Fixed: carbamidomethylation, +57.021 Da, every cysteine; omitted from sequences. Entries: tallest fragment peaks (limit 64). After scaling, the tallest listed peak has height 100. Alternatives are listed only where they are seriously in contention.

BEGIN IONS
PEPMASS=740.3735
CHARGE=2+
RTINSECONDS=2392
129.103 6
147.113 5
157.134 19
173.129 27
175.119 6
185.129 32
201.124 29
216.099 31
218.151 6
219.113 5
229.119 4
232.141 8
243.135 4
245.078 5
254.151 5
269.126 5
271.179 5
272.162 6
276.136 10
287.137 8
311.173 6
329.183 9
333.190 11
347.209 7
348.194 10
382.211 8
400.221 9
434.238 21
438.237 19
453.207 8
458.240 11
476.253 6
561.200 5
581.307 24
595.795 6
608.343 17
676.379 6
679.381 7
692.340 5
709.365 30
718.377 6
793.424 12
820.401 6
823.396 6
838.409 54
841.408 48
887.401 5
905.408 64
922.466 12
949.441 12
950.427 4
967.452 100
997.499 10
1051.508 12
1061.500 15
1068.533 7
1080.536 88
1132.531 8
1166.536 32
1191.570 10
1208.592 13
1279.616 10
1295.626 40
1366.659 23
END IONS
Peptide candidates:
1. LSIN[Deamidated]EENAGIGYAK [75%]
2. ISIN[Deamidated]EENAGIGYAK [20%]
Precursor neutral mass: 1478.732 Da
Peak annotations, assuming the first:
* 147.113 = y1
* 218.151 = y2
* 438.237 = y4
* 608.343 = y6
* 679.381 = y7
* 793.424 = y8
* 922.466 = y9
* 1051.508 = y10
* 1166.536 = y11
* 1279.616 = y12
* 1366.659 = y13
* 201.124 = b2
* 129.103 = y1-H2O
* 173.129 = a2

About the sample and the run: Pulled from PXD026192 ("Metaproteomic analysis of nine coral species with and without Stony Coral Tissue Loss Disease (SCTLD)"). enzyme=trypsin. MS/MS acquired on Orbitrap Fusion Lumos.